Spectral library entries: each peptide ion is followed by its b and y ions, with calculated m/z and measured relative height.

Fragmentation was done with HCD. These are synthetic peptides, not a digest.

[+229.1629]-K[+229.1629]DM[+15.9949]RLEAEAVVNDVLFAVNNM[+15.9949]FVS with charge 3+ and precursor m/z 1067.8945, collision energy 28
productMz: 205.118; intensity: 4; label: y2+
productMz: 351.731; intensity: 22; label: b2++
productMz: 352.187; intensity: 4; label: y3+
productMz: 499.222; intensity: 7; label: y4+
productMz: 559.841; intensity: 3; label: b5++
productMz: 587.428; intensity: 4; label: b1+
productMz: 613.265; intensity: 9; label: y5+
productMz: 624.363; intensity: 9; label: b6++
productMz: 659.881; intensity: 3; label: b7++
productMz: 702.455; intensity: 25; label: b2+
productMz: 724.403; intensity: 14; label: b8++
productMz: 727.308; intensity: 14; label: y6+
productMz: 759.921; intensity: 23; label: b9++
productMz: 809.455; intensity: 45; label: b10++
productMz: 826.376; intensity: 4; label: y7+
productMz: 858.990; intensity: 41; label: b11++
productMz: 897.413; intensity: 7; label: y8+
productMz: 916.011; intensity: 17; label: b12++
productMz: 973.524; intensity: 77; label: b13++
productMz: 1023.059; intensity: 75; label: b14++
productMz: 1044.482; intensity: 9; label: y9+
productMz: 1079.601; intensity: 100; label: b15++
productMz: 1153.135; intensity: 83; label: b16++
productMz: 1188.654; intensity: 83; label: b17++
productMz: 1238.188; intensity: 70; label: b18++
productMz: 1295.209; intensity: 22; label: b19++
productMz: 1352.231; intensity: 9; label: b20++
productMz: 1425.748; intensity: 3; label: b21++
productMz: 1499.283; intensity: 3; label: b22++

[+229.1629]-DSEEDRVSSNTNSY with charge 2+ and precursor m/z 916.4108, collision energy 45
productMz: 182.081; intensity: 35; label: y1+
productMz: 269.113; intensity: 24; label: y2+
productMz: 345.197; intensity: 100; label: b1+
productMz: 432.229; intensity: 33; label: b2+
productMz: 484.204; intensity: 1; label: y4+
productMz: 530.759; intensity: 2; label: b7++
productMz: 561.272; intensity: 55; label: b3+
productMz: 574.275; intensity: 1; label: b8++
productMz: 617.791; intensity: 2; label: b9++
productMz: 674.813; intensity: 7; label: b10++
productMz: 690.314; intensity: 40; label: b4+
productMz: 725.336; intensity: 4; label: b11++
productMz: 782.358; intensity: 5; label: b12++
productMz: 805.341; intensity: 60; label: b5+
productMz: 961.442; intensity: 3; label: b6+
productMz: 1027.480; intensity: 16; label: y9+
productMz: 1142.507; intensity: 5; label: y10+
productMz: 1271.550; intensity: 3; label: y11+
productMz: 1487.625; intensity: 7; label: y13+

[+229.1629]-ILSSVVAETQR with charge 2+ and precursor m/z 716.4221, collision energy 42
productMz: 175.119; intensity: 88; label: y1+
productMz: 303.178; intensity: 17; label: y2+
productMz: 343.254; intensity: 100; label: b1+
productMz: 404.225; intensity: 51; label: y3+
productMz: 456.338; intensity: 38; label: b2+
productMz: 533.268; intensity: 8; label: y4+
productMz: 543.370; intensity: 28; label: b3+
productMz: 604.305; intensity: 13; label: y5+
productMz: 630.402; intensity: 67; label: b4+
productMz: 703.373; intensity: 13; label: y6+
productMz: 729.471; intensity: 65; label: b5+
productMz: 802.442; intensity: 8; label: y7+
productMz: 828.539; intensity: 34; label: b6+
productMz: 889.474; intensity: 12; label: y8+
productMz: 899.576; intensity: 17; label: b7+
productMz: 976.506; intensity: 25; label: y9+
productMz: 1028.619; intensity: 7; label: b8+
productMz: 1089.590; intensity: 30; label: y10+

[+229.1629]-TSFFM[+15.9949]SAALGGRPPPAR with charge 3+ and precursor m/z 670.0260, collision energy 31
productMz: 175.119; intensity: 75; label: y1+
productMz: 537.314; intensity: 100; label: y5+
productMz: 736.382; intensity: 50; label: b12++
productMz: 917.480; intensity: 50; label: b16++

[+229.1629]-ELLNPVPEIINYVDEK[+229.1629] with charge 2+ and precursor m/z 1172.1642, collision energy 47
productMz: 359.213; intensity: 100; label: b1+
productMz: 376.276; intensity: 12; label: y1+
productMz: 472.297; intensity: 54; label: b2+
productMz: 505.318; intensity: 14; label: y2+
productMz: 585.381; intensity: 21; label: b3+
productMz: 620.345; intensity: 5; label: y3+
productMz: 699.424; intensity: 24; label: b4+
productMz: 719.414; intensity: 2; label: y4+
productMz: 796.477; intensity: 3; label: b5+
productMz: 882.477; intensity: 2; label: y5+
productMz: 895.545; intensity: 1; label: b6+
productMz: 996.520; intensity: 1; label: y6+

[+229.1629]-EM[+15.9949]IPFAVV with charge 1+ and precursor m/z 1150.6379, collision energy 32
productMz: 217.155; intensity: 1; label: y2+
productMz: 359.213; intensity: 31; label: b1+
productMz: 506.248; intensity: 100; label: b2+
productMz: 532.313; intensity: 19; label: y5+
productMz: 619.332; intensity: 83; label: b3+
productMz: 645.397; intensity: 4; label: y6+
productMz: 716.385; intensity: 6; label: b4+
productMz: 863.453; intensity: 18; label: b5+
productMz: 934.491; intensity: 31; label: b6+
productMz: 1033.559; intensity: 25; label: b7+

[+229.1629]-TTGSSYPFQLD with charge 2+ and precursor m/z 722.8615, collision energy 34
productMz: 134.045; intensity: 7; label: y1+
productMz: 247.129; intensity: 11; label: y2+
productMz: 331.218; intensity: 3; label: b1+
productMz: 375.187; intensity: 4; label: y3+
productMz: 432.266; intensity: 2; label: b2+
productMz: 489.287; intensity: 2; label: b3+
productMz: 576.319; intensity: 8; label: b4+
productMz: 619.309; intensity: 10; label: y5+
productMz: 663.351; intensity: 43; label: b5+
productMz: 826.414; intensity: 100; label: b6+
productMz: 923.467; intensity: 2; label: b7+
productMz: 1070.536; intensity: 15; label: b8+
productMz: 1198.594; intensity: 8; label: b9+

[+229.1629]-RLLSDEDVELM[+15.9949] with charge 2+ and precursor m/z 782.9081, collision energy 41
productMz: 166.053; intensity: 30; label: y1+
productMz: 279.137; intensity: 8; label: y2+
productMz: 386.271; intensity: 5; label: b1+
productMz: 407.753; intensity: 26; label: b5++
productMz: 472.274; intensity: 7; label: b6++
productMz: 499.355; intensity: 1; label: b2+
productMz: 529.788; intensity: 100; label: b7++
productMz: 579.322; intensity: 7; label: b8++
productMz: 612.439; intensity: 1; label: b3+
productMz: 643.843; intensity: 13; label: b9++
productMz: 699.471; intensity: 1; label: b4+
productMz: 814.498; intensity: 23; label: b5+
productMz: 943.541; intensity: 5; label: b6+
productMz: 1058.568; intensity: 52; label: b7+
productMz: 1157.636; intensity: 5; label: b8+
productMz: 1286.679; intensity: 9; label: b9+

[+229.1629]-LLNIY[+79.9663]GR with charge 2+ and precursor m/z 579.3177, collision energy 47
productMz: 175.119; intensity: 90; label: y1+
productMz: 232.140; intensity: 37; label: y2+
productMz: 343.254; intensity: 99; label: b1+
productMz: 456.338; intensity: 56; label: b2+
productMz: 475.170; intensity: 18; label: y3+
productMz: 570.381; intensity: 100; label: b3+
productMz: 588.254; intensity: 10; label: y4+
productMz: 683.465; intensity: 13; label: b4+
productMz: 702.297; intensity: 10; label: y5+
productMz: 815.381; intensity: 13; label: y6+
productMz: 926.495; intensity: 1; label: b5+

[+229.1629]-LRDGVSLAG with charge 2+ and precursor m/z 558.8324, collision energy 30
productMz: 147.076; intensity: 16; label: y2+
productMz: 260.160; intensity: 3; label: y3+
productMz: 336.206; intensity: 4; label: b4++
productMz: 343.254; intensity: 2; label: b1+
productMz: 347.193; intensity: 2; label: y4+
productMz: 385.740; intensity: 4; label: b5++
productMz: 429.256; intensity: 27; label: b6++
productMz: 485.798; intensity: 66; label: b7++
productMz: 503.282; intensity: 3; label: y6+
productMz: 521.316; intensity: 100; label: b8++
productMz: 614.382; intensity: 9; label: b3+
productMz: 774.410; intensity: 2; label: y8+
productMz: 857.504; intensity: 6; label: b6+
productMz: 970.588; intensity: 7; label: b7+